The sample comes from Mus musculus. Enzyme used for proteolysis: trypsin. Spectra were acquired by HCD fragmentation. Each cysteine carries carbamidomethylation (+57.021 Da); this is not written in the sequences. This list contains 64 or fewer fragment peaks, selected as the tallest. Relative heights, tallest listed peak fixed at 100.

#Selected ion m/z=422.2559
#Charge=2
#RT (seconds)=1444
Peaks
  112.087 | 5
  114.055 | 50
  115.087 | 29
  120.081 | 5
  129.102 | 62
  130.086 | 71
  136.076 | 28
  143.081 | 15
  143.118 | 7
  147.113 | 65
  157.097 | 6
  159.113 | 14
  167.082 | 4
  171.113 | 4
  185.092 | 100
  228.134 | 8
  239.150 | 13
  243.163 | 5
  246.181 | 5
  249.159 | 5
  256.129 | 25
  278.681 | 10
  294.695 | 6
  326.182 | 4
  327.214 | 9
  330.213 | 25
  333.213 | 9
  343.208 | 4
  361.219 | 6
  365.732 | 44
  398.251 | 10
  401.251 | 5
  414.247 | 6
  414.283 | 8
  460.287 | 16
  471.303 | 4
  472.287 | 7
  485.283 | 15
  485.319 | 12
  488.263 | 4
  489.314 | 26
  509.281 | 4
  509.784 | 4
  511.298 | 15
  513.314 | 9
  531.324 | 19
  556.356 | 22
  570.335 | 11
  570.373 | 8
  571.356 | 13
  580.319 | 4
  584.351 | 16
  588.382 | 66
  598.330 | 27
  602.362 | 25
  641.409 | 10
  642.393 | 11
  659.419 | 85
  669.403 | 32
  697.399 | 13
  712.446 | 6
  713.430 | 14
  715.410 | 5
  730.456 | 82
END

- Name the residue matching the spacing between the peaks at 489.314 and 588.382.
  A gap of 99.068 fits valine (V), residue mass 99.068.

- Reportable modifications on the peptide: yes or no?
  The answer is yes: acetylation on the N-terminus.

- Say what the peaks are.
  147.113 y1; 246.181 y2; 333.213 y3; 489.314 y4; 588.382 y5; 294.695 y5(2+); 659.419 y6; 330.213 y6(2+); 730.456 y7; 365.732 y7(2+); 114.055 b1; 185.092 b2; 256.129 b3; 511.298 b5; 598.330 b6; 697.399 b7; 129.102 y1-H2O; 130.086 y1-NH3; 471.303 y4-H2O; 472.287 y4-NH3; 570.373 y5-H2O; 571.356 y5-NH3; 641.409 y6-H2O; 642.393 y6-NH3; 712.446 y7-H2O; 713.430 y7-NH3; 167.082 b2-H2O; 580.319 b6-H2O; 157.097 a2; 228.134 a3; 570.335 a6; 669.403 a7; 115.087 internal AA-CO; 143.081 internal AA; 143.118 internal AV-CO; 171.113 internal AV; 327.214 internal AVR; 343.208 internal VRS; 398.251 internal AAVR; 414.247 internal AVRS; 112.087 imm R-NH3

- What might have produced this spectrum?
  [Acetyl]-AAAVRSVK [0.99]

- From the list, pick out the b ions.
  b1, b2, b3, b5, b6 and b7.

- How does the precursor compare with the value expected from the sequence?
  The mass error is -0.2 ppm, as the calculated m/z is 422.2560.

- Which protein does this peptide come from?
  3-hydroxyacyl-CoA dehydrogenase type-2 (Hsd17b10, O08756), residues 2 to 9.

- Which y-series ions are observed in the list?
  y1, y2, y3, y4, y5, y6 and y7.